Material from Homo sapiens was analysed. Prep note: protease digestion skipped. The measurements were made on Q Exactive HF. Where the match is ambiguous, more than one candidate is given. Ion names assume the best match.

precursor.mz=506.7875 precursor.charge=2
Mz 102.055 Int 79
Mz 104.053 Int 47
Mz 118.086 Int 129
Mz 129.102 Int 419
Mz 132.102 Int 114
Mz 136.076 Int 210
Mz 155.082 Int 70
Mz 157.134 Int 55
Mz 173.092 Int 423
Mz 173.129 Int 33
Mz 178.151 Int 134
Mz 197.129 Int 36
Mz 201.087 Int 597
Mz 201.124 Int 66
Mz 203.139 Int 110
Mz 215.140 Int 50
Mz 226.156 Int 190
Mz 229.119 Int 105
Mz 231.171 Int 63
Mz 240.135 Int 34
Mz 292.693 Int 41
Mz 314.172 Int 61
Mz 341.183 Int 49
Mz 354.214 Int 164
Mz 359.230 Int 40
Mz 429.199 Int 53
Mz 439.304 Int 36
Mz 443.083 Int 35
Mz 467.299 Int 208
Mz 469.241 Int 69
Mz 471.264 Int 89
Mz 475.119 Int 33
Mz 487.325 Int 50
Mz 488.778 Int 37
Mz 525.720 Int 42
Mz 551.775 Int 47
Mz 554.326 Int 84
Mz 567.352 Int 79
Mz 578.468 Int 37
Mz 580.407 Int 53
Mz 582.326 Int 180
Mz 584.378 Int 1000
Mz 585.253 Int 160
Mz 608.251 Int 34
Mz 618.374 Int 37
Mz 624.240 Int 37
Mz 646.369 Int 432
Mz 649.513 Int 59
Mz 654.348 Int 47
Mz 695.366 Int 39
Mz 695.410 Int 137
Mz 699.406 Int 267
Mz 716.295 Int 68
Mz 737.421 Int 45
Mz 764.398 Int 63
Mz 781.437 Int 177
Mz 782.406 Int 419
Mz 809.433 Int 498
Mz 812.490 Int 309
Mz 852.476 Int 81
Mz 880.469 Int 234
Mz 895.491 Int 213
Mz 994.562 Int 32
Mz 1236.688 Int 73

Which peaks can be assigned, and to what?
118.09 = y1 +V | 231.17 = y2 +L | 359.23 = y3 +Q | 487.33 = y4 +K | 584.38 = y5 +P | 292.69 = y5²⁺ | 699.41 = y6 +D | 812.49 = y7 +I | 201.09 = b2 +AE | 314.17 = b3 +I | 429.20 = b4 +D | 654.35 = b6 +PK | 782.41 = b7 +Q | 895.49 = b8 +L | 567.35 = y5-NH3 | 764.40 = b7-H2O | 173.09 = a2 | 201.12 = internal ID-CO | 226.16 = internal PK | 229.12 = internal ID | 341.18 = internal DPK | 354.21 = internal PKQ | 467.30 = internal PKQL | 469.24 = internal DPKQ | 102.06 = imm(E)

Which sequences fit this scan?
AEIDPKQLV
Estimated confidence: confident, 99%